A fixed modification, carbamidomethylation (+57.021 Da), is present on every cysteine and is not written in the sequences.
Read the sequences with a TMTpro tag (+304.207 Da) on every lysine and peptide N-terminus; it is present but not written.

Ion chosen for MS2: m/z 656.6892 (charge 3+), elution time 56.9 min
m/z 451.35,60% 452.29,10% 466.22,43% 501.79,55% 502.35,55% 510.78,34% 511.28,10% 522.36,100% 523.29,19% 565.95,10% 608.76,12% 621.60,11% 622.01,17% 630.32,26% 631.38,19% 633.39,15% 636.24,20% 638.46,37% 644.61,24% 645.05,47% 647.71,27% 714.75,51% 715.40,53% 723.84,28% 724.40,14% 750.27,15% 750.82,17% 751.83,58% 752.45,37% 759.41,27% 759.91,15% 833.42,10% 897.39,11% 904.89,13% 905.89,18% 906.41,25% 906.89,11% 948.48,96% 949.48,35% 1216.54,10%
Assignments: 451.35 (y1); 522.36 (y2); 752.45 (y4); 510.78 (y7++); 833.42 (b5); 948.48 (b6); 1216.54 (b9); 608.76 (b9++); 723.84 (b11++); 759.41 (b12++); 633.39 (y3-H2O); 714.75 (b11-H2O++); 452.29 (y1 iso1); 949.48 (b6 iso1)
Top candidate: NVLSDDPGNTEAK - 99%
Theoretical neutral mass: 1967.0457 Da; Share of listed intensity explained: 44%; Backbone bonds with an ion: 5 of 12; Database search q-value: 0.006; Precursor neutral mass: 1967.046 Da

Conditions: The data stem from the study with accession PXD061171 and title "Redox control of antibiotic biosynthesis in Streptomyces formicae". The sample was sourced from Streptomyces formicae. Conditions of this sample: material: whole-cell biomass; medium: SFM agar; time: 5 days growth. The proteins were cleaved with trypsin. Acquired on Orbitrap Eclipse with CID. Low-resolution MS/MS; allow 0.5 m/z on fragment masses.